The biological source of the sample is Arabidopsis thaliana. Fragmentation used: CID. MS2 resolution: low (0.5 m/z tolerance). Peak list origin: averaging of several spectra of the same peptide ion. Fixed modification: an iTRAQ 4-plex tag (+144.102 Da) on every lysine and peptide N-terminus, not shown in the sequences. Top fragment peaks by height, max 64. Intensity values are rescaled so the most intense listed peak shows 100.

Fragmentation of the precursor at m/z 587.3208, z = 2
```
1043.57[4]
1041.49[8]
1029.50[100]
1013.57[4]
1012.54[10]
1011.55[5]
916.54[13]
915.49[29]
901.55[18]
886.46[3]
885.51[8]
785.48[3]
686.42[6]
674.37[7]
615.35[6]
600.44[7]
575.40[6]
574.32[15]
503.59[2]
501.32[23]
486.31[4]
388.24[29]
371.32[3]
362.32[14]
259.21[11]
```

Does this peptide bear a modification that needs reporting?
None to report.

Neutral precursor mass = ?
(m/z − 1.00728) × 2 = 1172.627 Da.

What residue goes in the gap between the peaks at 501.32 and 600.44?
Observed difference: 99.12. Matching residue: valine (V). Residue mass: 99.07.

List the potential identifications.
#1 NEEGVIVNR: firm

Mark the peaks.
b1 (259.21), b2 or y3 (388.24), y4 (501.32), b4 (574.32), b4 13C (575.40), y5 (600.44), b7 (885.51), b7 13C (886.46), y8 (915.49), y8 13C (916.54)

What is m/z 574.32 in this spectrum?
For m/z 574.32, the assignment is b4: the first 4 residues (NEEG), charge 1+.

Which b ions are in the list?
b1, b4 and b7.

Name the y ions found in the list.
y4, y5 and y8.